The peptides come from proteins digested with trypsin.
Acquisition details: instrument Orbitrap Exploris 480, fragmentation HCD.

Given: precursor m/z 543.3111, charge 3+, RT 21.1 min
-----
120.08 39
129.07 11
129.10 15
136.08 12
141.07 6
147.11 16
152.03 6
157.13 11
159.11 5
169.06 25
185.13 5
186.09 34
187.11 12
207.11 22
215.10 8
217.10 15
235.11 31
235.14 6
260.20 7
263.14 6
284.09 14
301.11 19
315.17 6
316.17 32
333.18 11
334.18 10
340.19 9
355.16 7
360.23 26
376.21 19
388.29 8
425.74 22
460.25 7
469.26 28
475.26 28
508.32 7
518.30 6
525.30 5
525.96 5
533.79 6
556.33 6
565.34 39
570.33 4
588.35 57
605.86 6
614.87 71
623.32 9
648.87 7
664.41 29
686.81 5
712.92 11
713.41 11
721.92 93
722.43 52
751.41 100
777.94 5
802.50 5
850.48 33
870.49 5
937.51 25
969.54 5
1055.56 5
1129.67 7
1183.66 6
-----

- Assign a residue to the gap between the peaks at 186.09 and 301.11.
  Observed difference: 115.02. Matching residue: aspartate (D). Residue mass: 115.03.

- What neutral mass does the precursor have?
  Multiplying (m/z − 1.00728) by 3 gives a neutral mass of 1626.911 Da.

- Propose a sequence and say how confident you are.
  GQDVVNSIVRGDKIK
Estimated probability: 0.99

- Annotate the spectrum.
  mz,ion
721.92,y13++
614.87,y11++
565.34,y10++
186.09,b2
664.41,y12++
169.06,b2-NH3
301.11,b3
147.11,y1
129.10,y1-H2O
284.09,b3-NH3
712.92,y13-H2O++
713.41,y13-NH3++
388.29,y3
1129.67,y10
260.20,y2
556.33,y10-H2O++
605.86,y11-H2O++
315.17,int. NSI
Another precursor seems to contribute: FSVYLDGRK (2+, m/z 542.79): b2 235.11, b3 334.18, y3 360.23, y4 475.26, y5 588.35, y6 751.41, y7 850.48, y8 937.51